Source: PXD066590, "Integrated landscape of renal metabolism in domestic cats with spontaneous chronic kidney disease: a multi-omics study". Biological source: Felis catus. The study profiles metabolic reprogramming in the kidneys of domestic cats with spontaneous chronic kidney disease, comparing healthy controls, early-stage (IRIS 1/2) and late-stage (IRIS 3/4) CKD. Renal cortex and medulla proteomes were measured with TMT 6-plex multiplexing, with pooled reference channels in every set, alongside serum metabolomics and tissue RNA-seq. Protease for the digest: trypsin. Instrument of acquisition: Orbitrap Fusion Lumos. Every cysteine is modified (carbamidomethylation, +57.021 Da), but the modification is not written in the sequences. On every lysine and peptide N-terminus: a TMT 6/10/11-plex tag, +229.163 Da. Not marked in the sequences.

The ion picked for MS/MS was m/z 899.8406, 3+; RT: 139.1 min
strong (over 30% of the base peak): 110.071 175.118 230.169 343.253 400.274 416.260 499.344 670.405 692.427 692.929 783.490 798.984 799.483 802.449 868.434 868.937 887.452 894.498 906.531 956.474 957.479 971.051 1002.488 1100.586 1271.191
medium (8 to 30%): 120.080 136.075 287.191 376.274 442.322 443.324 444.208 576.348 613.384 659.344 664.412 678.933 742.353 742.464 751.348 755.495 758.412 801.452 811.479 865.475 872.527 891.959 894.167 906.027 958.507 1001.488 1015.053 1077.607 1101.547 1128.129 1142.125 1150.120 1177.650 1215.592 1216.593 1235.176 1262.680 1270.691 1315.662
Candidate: GLVNGLWGKVNVDEVGGEALGR
How sure: very high, 99%
Runners-up: n/a
Modifications: only the fixed ones | Molecular formula: C114[13C]8H199N31[15N]2O35 | Bond coverage: 15 of 21 | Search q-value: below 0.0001 | Protein match: Hemoglobin subunit beta-A/B (HBB, P07412)
Assigned peaks: 175.118: y1 +R, 416.260: y4 +ALG, 659.344: y7 +GGE, 758.412: y8 +V, 887.452: y9 +E, 1002.488: y10 +D, 1101.547: y11 +V, 1215.592: y12 +N, 287.191: b1 +G, 400.274: b2 +L, 499.344: b3 +V, 613.384: b4 +N, 670.405: b5 +G, 783.490: b6 +L, 692.427: b9²⁺ +WGK, 798.984: b11²⁺ +VN, 906.027: b13²⁺ +VD, 755.495: a6, 894.167: prec-NH3³⁺, 230.169: cleaved tag, 692.929: b9²⁺+i, 799.483: b11²⁺+i, 894.498: prec-NH3³⁺+i, 1216.593: y12+i